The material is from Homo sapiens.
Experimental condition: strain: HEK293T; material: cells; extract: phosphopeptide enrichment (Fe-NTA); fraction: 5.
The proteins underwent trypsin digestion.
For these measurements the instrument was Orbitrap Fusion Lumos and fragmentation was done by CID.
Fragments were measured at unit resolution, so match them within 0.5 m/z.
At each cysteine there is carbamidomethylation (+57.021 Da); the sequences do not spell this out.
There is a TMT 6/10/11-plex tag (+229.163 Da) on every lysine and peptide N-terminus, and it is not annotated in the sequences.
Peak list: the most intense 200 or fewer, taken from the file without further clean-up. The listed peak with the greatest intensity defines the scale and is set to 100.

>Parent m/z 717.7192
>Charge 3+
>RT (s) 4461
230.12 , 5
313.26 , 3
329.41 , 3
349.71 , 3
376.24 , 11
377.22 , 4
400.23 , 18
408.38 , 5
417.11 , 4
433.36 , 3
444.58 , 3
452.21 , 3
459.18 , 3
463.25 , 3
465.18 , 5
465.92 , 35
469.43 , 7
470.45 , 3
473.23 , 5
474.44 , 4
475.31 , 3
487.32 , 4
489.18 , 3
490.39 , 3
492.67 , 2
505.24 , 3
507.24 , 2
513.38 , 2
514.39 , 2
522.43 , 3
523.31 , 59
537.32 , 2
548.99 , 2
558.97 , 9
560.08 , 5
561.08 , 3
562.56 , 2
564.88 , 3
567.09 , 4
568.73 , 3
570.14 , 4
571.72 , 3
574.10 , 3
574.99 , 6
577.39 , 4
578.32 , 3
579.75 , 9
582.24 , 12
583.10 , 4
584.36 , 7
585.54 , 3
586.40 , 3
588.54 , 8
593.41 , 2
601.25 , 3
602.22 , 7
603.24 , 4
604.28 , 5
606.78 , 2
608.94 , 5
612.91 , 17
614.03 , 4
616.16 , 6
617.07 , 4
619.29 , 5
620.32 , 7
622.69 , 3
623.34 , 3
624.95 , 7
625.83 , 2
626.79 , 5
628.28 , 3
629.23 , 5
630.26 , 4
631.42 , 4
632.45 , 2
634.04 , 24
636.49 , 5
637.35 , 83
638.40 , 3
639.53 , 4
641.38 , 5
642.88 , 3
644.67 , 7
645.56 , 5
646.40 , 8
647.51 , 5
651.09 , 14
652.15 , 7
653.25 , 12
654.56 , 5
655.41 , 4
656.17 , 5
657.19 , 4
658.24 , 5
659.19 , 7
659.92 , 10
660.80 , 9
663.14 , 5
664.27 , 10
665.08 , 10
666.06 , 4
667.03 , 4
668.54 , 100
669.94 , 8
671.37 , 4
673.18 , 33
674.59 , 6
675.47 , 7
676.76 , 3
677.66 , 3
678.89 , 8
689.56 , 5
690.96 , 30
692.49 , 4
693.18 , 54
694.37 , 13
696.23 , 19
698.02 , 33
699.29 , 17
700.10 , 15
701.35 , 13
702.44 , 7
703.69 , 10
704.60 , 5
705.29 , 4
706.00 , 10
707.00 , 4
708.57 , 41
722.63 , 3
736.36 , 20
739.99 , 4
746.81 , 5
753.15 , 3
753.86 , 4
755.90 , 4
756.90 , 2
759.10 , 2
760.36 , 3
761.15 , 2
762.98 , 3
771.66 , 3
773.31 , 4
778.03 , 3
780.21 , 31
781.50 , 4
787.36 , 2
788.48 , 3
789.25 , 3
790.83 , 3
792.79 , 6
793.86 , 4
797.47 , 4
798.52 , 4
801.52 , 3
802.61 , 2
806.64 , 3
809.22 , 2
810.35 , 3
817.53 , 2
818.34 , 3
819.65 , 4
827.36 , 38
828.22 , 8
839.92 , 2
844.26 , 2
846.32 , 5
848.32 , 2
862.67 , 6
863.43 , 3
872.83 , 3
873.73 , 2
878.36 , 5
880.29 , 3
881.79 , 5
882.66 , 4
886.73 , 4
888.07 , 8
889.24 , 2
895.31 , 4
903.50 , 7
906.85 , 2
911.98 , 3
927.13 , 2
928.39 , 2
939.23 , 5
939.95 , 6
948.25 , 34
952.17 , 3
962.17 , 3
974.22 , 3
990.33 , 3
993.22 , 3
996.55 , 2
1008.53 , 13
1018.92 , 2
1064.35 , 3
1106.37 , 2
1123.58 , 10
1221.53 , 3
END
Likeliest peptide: VKEDDLDVVLS(ph)PQR - firm, 99%
Mods: phosphorylation on S11 | Precursor mass error: -1.5 ppm | Explained intensity: 27% | Cleavages seen: 6 of 13 | Source protein: Eukaryotic translation initiation factor 4E transporter (EIF4ENIF1, Q9NRA8) | Stretches of unproven order: V1-D4, L10-S11, P12-R14
What each peak is: 400.23 [y3] | 465.92 [b4(2+)] | 523.31 [b5(2+)] | 579.75 [b6(2+)] | 582.24 [y5-H3PO4] | 583.10 [y5-H3PO4 isotope] | 637.35 [b7(2+)] | 659.92 [y11-H2O(2+)] | 668.54 [b2-H2O or y11(2+)] | 736.36 [b9(2+)] | 827.36 [b11-H3PO4(2+)] | 1008.53 [y9-H3PO4] | 1123.58 [y10-H3PO4]